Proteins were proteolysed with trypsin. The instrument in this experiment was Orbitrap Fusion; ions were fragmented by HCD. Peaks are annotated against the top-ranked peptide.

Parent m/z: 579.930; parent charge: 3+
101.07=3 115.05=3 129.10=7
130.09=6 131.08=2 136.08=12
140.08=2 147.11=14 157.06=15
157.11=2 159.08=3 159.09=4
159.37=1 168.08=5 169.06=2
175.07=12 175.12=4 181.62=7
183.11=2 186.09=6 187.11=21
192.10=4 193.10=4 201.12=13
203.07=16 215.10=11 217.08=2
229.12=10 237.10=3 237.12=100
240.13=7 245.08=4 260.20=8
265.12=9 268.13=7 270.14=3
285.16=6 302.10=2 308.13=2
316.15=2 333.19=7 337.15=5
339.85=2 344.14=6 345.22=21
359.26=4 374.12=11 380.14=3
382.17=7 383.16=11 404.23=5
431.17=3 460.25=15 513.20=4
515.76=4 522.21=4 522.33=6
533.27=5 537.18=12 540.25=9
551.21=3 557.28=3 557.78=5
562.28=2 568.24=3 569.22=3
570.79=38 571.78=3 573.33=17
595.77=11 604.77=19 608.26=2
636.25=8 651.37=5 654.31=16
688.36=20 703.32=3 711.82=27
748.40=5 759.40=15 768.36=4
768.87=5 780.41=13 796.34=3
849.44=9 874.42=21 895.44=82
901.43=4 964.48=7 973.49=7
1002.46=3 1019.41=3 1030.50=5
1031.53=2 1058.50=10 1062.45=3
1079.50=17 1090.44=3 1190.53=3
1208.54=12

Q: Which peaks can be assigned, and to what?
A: y12(2+) (711.82) | y10(2+) (604.77) | y9 (1079.50) | b2 (203.07) | y11(2+) (654.31) | y1 (147.11) | y10 (1208.54) | a2 (175.07) | y10-H2O(2+) (595.77) | y7 (849.44) | y9(2+) (540.25) | y8 (964.48) | y2 (333.19) | y1-H2O (129.10) | int(DID) (344.14) | y1-NH3 (130.09) | y13(2+) iso1 (768.87) | y3 (404.23) | y6 (748.40) | y4 (533.27) | y13(2+) (768.36) | imm W (159.09) | y10-H2O (1190.53) | b4 (431.17) | b14(2+) (796.34) | b3 (316.15)

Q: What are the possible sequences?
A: SDIDVEDDTSKEAWK
ID confidence: 99%